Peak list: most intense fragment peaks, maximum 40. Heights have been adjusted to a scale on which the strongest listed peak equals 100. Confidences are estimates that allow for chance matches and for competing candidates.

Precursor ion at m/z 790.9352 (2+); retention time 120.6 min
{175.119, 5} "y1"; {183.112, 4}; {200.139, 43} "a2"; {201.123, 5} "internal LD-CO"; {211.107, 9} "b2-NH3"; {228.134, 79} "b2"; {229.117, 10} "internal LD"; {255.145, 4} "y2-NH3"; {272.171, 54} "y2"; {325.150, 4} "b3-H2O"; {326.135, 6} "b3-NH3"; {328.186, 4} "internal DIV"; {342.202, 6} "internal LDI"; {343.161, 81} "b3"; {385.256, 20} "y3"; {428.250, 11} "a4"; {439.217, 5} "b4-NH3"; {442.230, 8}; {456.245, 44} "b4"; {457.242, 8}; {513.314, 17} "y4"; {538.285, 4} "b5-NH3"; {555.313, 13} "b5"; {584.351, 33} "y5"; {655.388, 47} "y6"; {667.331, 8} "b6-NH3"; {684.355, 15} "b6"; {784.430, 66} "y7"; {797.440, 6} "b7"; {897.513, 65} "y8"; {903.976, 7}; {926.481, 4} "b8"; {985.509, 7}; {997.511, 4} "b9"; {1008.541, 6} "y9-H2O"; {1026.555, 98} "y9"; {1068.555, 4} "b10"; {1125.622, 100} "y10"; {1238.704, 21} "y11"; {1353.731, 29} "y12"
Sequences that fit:
- NLDIVELEAAQLPR: tentative
- NLDIVELEAAQIPR: tentative
Precursor neutral mass: 1579.856 Da

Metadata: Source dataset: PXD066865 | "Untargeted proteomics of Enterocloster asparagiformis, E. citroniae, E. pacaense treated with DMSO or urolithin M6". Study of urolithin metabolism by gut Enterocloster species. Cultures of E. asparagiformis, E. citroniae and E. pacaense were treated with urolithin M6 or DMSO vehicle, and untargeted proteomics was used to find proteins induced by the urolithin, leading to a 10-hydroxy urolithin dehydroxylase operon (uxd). Conditions of this sample: material: cell lysate; treatment: vehicle (DMSO); time: 4 h. Digestion enzyme: trypsin. The instrument was Orbitrap Fusion.